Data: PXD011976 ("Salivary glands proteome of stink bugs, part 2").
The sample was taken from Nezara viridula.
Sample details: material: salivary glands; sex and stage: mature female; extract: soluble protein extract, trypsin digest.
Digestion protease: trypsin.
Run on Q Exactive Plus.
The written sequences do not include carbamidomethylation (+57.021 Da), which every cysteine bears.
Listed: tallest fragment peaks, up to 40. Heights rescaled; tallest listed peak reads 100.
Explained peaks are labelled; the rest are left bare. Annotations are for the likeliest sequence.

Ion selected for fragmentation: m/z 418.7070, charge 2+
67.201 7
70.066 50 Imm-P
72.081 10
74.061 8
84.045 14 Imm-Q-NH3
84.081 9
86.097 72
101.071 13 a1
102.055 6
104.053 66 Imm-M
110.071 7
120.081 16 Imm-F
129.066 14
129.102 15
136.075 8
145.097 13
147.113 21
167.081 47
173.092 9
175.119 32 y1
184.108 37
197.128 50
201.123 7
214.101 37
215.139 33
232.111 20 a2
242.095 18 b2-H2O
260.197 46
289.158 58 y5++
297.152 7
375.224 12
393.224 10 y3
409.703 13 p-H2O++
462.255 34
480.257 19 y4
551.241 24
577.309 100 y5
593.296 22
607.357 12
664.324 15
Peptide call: QMPSAFR
Estimated probability: 95%
Formula: C36H57N11O10S
Precursor mass error: -1.9 ppm
Matched intensity: 42%
Cleavages seen: 4 of 6
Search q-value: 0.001
Organism: Nezara viridula